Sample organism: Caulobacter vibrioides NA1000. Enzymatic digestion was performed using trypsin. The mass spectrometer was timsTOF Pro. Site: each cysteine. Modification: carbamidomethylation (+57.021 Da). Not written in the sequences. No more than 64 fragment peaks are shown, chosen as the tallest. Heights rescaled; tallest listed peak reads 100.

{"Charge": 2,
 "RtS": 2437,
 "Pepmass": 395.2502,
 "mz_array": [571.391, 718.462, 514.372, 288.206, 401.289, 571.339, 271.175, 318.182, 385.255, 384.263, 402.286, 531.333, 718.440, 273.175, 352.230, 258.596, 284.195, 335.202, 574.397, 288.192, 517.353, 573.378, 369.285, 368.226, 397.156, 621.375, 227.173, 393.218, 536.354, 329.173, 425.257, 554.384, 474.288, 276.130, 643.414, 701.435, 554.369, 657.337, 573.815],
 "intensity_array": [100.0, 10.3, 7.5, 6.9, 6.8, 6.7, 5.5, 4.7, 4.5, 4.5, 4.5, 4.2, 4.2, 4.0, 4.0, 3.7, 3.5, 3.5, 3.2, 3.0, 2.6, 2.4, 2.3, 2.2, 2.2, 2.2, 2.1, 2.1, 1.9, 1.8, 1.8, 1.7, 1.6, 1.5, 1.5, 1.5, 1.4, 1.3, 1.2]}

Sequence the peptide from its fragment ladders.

The precursor sits at m/z 395.2502 with charge 2+, so the neutral mass is 788.486 Da.

y-ion ladder, read starting at the C-terminus, from H2O plus a proton (19.018):
y2 288.206: +269.188 = a gap that may be L/I + R (this step gives no order)
y3 401.289: +113.083 = L/I
y4 514.372: +113.083 = L/I
y5 571.391: +57.019 = G
y6 718.462: +147.071 = F
From the last y ion to the whole peptide (MH+): 71.03 = A

Reading, N- to C-terminus: AFGLL<gap 269.188> (unresolved stretches are given as masses). L = Leu or Ile.

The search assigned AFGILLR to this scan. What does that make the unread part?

269.188 = LR (calculated 269.185)
Its calculated mass is 788.491 Da, and the precursor gives 788.486.

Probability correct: 99%
Identified fragments: y2-NH3 at 271.175; b3 at 276.130; int. GIL at 284.195; y2 at 288.206; int. FGI at 318.182; y3-NH3 at 384.263; y3 at 401.289; y4 at 514.372; y5-NH3 at 554.369; y5 at 571.391; y6-NH3 at 701.435; y6 at 718.462